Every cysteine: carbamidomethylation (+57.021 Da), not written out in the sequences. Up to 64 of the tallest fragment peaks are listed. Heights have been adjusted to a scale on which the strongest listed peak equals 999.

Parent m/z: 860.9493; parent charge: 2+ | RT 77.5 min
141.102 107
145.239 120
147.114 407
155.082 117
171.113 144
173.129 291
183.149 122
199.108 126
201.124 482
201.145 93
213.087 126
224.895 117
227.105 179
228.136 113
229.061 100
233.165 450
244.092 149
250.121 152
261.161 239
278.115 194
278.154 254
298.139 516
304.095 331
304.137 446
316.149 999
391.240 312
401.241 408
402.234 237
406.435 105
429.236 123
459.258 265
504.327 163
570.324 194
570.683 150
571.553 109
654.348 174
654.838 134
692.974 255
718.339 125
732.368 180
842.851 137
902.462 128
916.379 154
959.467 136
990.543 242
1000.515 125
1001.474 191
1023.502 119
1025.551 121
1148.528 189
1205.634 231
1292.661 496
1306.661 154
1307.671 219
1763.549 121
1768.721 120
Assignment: LSDISSQQMNLLLMK
Match probability: 99%
Mods: none; Formula: C73H129N19O24S2; Calculated monoisotopic mass: 1719.8899 Da; Error: -3.4 ppm; Bond coverage: 9 of 14; Source protein: Focadhesin (FOCAD, A0A3Q1MN26); Species: Bos taurus; Order not fixed by the main ion series: L1-S2, S6-Q7, Q8-L11
Labelled peaks:
y1+ 147.11
a2+ 173.13
b2+ 201.12
y2+ 278.15
b3-H2O+ 298.14
b3+ 316.15
y3+ 391.24
a4+ 401.24
b4+ 429.24
y4+ 504.33
y8+ 990.54
y10+ 1205.63
y11+ 1292.66

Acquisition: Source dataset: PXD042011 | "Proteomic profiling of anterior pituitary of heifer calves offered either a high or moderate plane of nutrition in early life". Organism: Bos taurus. The sample: material: anterior pituitary; time: 21 weeks of age. The digestion used trypsin. Instrument: Q Exactive HF, HCD.